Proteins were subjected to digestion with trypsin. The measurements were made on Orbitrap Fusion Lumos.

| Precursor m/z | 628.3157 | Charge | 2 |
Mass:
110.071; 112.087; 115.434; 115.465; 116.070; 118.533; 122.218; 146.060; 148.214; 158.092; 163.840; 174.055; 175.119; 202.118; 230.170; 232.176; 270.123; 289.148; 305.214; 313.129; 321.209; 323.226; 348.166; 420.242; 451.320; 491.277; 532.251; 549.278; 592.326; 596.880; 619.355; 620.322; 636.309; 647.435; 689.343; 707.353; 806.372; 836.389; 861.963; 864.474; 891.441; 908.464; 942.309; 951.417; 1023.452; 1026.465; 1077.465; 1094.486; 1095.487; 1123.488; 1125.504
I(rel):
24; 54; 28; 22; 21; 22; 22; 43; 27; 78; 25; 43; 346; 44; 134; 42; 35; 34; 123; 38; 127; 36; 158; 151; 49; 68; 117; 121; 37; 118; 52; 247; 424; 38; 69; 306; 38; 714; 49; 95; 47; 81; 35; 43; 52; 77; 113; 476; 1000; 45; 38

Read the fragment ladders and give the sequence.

A precursor at m/z 628.3157 with charge 2+ means a neutral mass of 1254.617 Da.

y ions read from the C-terminal end; the starting point is water plus a proton (19.018):
y1 175.119: +156.101 = R
y ion 549.278: +374.159 = a stretch of undetermined residues
y ion 636.309: +87.031 = S
y ion 836.389: +200.080 = a mass that would fit A + E, or C + P
End of the y ladder to MH+: 419.24 = D with the terminal +304.21

The b-ion series, read from the N-terminus, with a start of 1.007 (one proton):
b1 420.242: +419.235 = D with the terminal +304.21
b2 491.277: +71.035 = A
b3 620.322: +129.045 = E
b4 707.353: +87.031 = S
b6 891.441: +184.088 = a mass that would fit P + S
From the last b ion up to MH+ less water: 346.17 = a stretch of undetermined residues

b 891.441 plus y 175.119 differs from the neutral mass plus two protons by 190.07 = W(+3.99)

Result: (tmtpro)-DAES<gap 184.088>W(kyn)R, incomplete where a mass is shown.

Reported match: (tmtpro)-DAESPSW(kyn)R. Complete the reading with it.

Gap 184.088 -> PS (184.085)
The whole peptide comes to 1254.617 Da, against 1254.617 measured.

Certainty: 90%
Interpreted peaks: 112.087 R-NH3 immonium, 158.092 y1-NH3+, 175.119 y1+, 305.214 cleaved tag, 348.166 y2-NH3+, 420.242 b1+, 491.277 b2+, 532.251 y4-NH3+, 549.278 y4+, 592.326 a3+, 620.322 b3+, 636.309 y5+, 689.343 b4-H2O+, 707.353 b4+, 836.389 y7+, 891.441 b6+